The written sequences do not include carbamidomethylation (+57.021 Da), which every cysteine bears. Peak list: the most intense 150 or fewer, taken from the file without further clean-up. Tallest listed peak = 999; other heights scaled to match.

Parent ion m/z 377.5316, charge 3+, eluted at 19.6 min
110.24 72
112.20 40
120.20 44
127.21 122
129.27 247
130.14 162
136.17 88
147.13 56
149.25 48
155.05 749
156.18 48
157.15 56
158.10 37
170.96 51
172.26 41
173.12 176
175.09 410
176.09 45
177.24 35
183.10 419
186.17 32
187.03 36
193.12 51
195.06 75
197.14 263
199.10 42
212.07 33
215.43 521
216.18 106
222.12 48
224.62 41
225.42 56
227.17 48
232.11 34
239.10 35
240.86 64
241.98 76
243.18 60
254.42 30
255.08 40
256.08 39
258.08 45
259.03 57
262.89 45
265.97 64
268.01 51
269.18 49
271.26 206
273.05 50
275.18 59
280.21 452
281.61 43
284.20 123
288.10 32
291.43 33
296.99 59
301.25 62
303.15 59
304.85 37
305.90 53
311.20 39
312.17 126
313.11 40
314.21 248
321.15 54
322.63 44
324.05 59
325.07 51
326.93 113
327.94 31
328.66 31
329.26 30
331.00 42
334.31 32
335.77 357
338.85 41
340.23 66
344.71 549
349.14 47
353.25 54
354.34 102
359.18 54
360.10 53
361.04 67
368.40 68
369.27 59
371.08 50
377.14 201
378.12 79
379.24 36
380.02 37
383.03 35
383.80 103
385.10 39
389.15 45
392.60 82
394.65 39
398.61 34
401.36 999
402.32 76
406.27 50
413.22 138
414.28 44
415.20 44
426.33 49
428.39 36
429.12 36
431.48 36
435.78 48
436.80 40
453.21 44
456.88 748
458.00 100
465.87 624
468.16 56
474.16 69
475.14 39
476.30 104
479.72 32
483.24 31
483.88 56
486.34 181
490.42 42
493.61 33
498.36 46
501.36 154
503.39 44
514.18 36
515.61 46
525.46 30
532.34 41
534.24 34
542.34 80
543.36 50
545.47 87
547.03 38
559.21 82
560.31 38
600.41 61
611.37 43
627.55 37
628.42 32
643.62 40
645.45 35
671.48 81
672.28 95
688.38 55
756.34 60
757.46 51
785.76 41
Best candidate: EAELEEVRR (confidence 0.99)
Elemental formula: C46H79N15O18
Error: +0.2 ppm
Bond coverage: 6 of 8
Protein match: Sec-independent protein translocase protein TatB (tatB, A0A1S1P255)
Species: Methylorubrum extorquens
Measured neutral mass: 1129.573 Da
Order taken from the database: E6-R8
Ions assigned: 173.12 a2, 175.09 y1, 183.10 b2-H2O, 271.26 y4-H2O++, 280.21 y4++, 312.17 b3-H2O, 314.21 y2-NH3, 344.71 y5++, 401.36 y6++, 413.22 y3-NH3, 414.28 y3-NH3 iso1, 465.87 y7++, 501.36 y8++, 559.21 y4, 560.31 y4 iso1, 688.38 y5

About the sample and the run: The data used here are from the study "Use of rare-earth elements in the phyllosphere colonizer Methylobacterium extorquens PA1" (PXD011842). The biological material was derived from Methylorubrum extorquens PA1. Sample details: strain: PA1; material: bacterial cells; setting: in planta (Arabidopsis thaliana phyllosphere). enzyme=trypsin. These are HCD spectra acquired on Orbitrap Fusion. Low-resolution MS/MS; allow 0.5 m/z on fragment masses.